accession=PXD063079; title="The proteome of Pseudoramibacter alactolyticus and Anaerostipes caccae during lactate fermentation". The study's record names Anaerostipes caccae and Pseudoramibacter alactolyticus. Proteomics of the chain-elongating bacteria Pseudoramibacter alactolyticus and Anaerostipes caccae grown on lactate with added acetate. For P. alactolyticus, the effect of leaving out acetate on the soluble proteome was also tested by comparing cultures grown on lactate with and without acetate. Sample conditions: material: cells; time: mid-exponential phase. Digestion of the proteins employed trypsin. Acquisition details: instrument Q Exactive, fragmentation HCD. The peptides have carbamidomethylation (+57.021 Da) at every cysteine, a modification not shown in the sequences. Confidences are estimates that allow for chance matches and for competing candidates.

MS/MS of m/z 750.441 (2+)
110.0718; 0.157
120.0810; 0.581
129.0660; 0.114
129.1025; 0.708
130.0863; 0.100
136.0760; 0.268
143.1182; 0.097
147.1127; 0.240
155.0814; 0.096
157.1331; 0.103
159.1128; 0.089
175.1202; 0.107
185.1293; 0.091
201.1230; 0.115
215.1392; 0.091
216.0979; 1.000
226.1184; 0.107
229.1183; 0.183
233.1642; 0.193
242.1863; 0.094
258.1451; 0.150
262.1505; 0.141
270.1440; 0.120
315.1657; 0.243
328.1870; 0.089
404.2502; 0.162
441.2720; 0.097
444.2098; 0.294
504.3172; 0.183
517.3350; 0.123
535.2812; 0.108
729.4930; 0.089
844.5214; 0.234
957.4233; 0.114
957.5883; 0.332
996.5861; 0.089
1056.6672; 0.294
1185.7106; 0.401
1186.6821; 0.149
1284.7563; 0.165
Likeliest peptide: TNVEVLDIVLKEK
Chance of being right: 99%
Modified residues: none; Calculated monoisotopic mass: 1498.8607 Da; Protein's organism: Anaerostipes caccae; Measured neutral mass: 1498.867 Da
Peak annotations:
mz,ion
129.1025,y1-H2O
130.0863,y1-NH3
147.1127,y1
201.1230,int VE-CO
216.0979,b2
229.1183,int VE
242.1863,int LK
258.1451,y2-H2O
315.1657,b3
328.1870,int VEV
404.2502,y3
441.2720,int VEVL
444.2098,b4
517.3350,y4
729.4930,y6
844.5214,y7
1056.6672,y9
1185.7106,y10